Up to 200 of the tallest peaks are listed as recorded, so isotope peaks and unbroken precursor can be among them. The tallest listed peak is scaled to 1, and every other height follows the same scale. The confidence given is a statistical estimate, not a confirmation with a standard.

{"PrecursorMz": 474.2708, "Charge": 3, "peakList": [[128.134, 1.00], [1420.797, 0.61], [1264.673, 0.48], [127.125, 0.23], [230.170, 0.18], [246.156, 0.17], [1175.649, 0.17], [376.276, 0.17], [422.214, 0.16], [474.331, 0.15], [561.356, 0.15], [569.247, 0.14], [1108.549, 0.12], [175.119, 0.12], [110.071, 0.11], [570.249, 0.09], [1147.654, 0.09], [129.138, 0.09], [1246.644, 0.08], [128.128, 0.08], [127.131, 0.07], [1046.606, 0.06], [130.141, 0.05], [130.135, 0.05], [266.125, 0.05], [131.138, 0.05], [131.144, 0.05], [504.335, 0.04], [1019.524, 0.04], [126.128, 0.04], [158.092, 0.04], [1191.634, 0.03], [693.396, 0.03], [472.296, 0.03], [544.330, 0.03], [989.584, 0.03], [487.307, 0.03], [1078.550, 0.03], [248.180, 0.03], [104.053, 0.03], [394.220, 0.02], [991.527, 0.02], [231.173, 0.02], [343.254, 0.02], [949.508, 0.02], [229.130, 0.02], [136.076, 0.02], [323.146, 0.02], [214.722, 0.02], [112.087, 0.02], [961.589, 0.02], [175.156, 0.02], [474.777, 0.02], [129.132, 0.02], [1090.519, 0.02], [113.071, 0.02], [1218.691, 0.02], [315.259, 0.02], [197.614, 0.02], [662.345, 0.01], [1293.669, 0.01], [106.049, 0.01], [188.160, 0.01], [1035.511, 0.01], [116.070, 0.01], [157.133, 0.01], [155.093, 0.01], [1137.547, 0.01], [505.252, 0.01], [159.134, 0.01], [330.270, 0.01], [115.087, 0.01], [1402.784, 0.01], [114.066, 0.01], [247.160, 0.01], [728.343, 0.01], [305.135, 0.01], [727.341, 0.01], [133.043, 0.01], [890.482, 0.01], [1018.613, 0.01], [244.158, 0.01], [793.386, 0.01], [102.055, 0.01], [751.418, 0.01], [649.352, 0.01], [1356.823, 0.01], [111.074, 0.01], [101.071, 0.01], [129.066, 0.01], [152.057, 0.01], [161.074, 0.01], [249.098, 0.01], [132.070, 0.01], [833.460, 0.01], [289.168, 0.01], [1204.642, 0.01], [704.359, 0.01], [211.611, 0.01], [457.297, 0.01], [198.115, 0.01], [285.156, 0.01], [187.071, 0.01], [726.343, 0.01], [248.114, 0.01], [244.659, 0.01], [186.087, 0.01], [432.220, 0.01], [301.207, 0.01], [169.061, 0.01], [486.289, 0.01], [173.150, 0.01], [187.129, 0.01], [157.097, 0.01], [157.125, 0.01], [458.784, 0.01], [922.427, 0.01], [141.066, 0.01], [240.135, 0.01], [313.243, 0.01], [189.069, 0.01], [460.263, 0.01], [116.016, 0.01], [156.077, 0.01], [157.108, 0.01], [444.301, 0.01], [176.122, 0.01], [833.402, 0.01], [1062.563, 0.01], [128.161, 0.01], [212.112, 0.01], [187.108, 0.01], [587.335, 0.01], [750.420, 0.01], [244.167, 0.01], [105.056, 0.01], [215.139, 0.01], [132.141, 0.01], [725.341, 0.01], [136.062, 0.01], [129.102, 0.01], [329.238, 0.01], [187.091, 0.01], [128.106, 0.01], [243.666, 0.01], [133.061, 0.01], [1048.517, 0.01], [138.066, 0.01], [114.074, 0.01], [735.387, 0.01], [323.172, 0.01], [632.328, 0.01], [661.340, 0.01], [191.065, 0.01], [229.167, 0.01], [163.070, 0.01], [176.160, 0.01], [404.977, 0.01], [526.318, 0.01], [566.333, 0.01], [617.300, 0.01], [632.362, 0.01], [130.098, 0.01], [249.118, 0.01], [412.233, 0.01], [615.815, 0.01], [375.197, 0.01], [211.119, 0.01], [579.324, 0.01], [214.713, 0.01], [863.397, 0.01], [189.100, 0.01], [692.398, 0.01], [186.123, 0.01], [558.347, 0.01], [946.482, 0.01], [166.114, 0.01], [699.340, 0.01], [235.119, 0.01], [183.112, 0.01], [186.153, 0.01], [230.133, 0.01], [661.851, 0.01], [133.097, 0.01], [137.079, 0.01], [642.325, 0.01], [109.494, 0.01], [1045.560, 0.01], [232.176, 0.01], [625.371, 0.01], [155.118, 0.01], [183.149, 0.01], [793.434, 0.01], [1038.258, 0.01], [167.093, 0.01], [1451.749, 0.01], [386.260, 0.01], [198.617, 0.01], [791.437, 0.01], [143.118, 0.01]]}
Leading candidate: (tmt)-LEC(cam)K(tmt)GEAR
ID confidence: high
PTMs: a TMT 6/10/11-plex tag on the N-terminus, carbamidomethylation on C3 and a TMT 6/10/11-plex tag on K4
Molecular formula: C54[13C]8H107N15[15N]2O18S
Precursor mass error: -0.3 ppm
Intensity explained: 55%
Cleavages seen: 7 of 7
Protein match: Rap1 GTPase-activating protein 2 (RAP1GAP2, Q684P5)
Residues: 148-155
Taxon: Homo sapiens
Residues the ladder does not order: none
Ions assigned: 102.055 Imm-E, 112.087 Imm-R-NH3, 126.128 tag reporter, 127.125 tag reporter, 127.131 tag reporter, 128.128 tag reporter, 128.134 tag reporter, 129.132 tag reporter, 129.138 tag reporter, 130.135 tag reporter, 130.141 tag reporter, 131.138 tag reporter, 131.144 tag reporter, 132.141 tag reporter 13C, 133.043 Imm-C(cam), 157.108 y(1)-H2O, 158.092 y(1)-NH3, 175.119 y(1), 176.122 y(1) 13C, 229.130 y(2)-NH3, 230.133 y(2)-NH3 13C, 230.170 whole tag, 231.173 whole tag 13C, 232.176 whole tag 13C2, 246.156 y(2), 247.160 y(2) 13C, 315.259 a(1), 343.254 b(1), 375.197 y(3), 432.220 y(4), 444.301 a(2), 472.296 b(2), 486.289 b(4)-H2O 2+, 579.324 b(6)-H2O 2+, 632.328 b(3), 949.508 y(6), 961.589 a(4), 989.584 b(4), 1018.613 a(5), 1046.606 b(5), 1078.550 y(7), 1147.654 a(6), 1175.649 b(6), 1420.797 prec

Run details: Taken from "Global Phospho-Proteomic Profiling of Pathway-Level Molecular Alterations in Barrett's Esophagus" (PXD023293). The biological material was derived from Homo sapiens. Experimental condition: material: esophageal biopsy; multiplexed: Barrett's esophagus, paired adjacent normal and non-Barrett's control biopsies. Enzyme: trypsin. Recorded on Q Exactive HF-X. Note that fragments of known charge are reported as if singly charged.